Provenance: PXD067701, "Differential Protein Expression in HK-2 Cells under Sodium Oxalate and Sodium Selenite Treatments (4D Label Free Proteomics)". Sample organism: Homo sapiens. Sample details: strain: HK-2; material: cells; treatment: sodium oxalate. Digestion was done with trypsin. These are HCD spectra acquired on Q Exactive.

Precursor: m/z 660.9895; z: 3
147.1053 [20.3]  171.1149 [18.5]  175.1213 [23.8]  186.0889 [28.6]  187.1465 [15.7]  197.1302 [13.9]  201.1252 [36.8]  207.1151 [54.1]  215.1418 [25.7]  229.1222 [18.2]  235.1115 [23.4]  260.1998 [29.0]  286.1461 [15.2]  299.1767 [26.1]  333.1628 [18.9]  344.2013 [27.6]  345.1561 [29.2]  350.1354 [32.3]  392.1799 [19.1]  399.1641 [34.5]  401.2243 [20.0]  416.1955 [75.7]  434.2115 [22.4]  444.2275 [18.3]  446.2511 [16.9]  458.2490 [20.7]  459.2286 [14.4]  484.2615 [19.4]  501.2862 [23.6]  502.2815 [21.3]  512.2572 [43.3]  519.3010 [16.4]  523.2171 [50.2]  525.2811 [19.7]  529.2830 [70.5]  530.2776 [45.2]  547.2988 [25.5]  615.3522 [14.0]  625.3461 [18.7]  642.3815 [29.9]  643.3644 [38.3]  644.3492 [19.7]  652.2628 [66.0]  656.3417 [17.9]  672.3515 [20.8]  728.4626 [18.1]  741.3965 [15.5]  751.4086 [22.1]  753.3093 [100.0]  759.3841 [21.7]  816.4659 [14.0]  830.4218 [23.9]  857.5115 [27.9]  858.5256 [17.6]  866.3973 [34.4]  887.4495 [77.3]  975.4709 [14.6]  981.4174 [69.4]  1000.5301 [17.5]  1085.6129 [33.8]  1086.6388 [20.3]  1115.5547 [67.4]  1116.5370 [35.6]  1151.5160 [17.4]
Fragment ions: 175.1213 = y1 +R | 392.1799 = y3 +C[+57.0215]G | 523.2171 = y4 +M | 652.2628 = y5 +E | 753.3093 = y6 +T | 866.3973 = y7 +L | 981.4174 = y8 +D | 1151.5160 = y10 +GL | 525.2811 = b5 | 672.3515 = b6 +F | 759.3841 = b7 +S | 830.4218 = b8 +A | 887.4495 = b9 +G | 444.2275 = b9++ | 1000.5301 = b10 +L | 1115.5547 = b11 +D | 656.3417 = b13-H2O++ | 401.2243 = internal PGVF
Assignment: DRPGVFSAGLDLTEMC[+57.0215]GR [0.99]
Modifications: carbamidomethylation on C16
Elemental formula: C82H133N25O28S2
Theoretical neutral mass: 1979.9193 Da
Bond coverage: 12 of 17
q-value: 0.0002
Taxon: Homo sapiens
Measured neutral mass: 1979.947 Da
Cleavage: one end was not made by the enzyme
Order not shown by the fragments: D1-V5, C16-G17